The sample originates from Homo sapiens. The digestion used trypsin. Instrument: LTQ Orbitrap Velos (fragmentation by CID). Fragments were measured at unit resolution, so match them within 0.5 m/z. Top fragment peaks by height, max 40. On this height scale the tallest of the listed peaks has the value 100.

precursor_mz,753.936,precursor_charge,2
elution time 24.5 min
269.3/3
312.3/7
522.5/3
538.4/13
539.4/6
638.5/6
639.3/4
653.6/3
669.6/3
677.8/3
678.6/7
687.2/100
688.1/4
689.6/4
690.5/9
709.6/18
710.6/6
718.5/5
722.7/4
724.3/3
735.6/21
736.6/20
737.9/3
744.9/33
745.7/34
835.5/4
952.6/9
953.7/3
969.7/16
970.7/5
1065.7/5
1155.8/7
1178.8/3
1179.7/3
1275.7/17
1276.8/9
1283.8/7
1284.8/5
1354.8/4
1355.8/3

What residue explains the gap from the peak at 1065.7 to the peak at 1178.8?
The peaks are 113.1 apart, matching leucine or isoleucine (L/I) with residue mass 113.1.

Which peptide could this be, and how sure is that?
K[+6.0201]PPLLNNADSVQAK[+6.0201] [confident]

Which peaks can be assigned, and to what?
b3-NH3 312.3, y5 538.4, y5 13C 539.4, y12++ 638.5, y6 653.6, b6 669.6, y13++ 687.2, precursor-H2O++ 744.9, y9 or b9-NH3 952.6, b9 969.7, b9 13C 970.7, y10 1065.7, b11 1155.8, y11 1178.8, y12 1275.7, y12 13C 1276.8, b12 1283.8, b12 13C 1284.8

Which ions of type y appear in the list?
y5, y6, y10, y11, y12 and y13.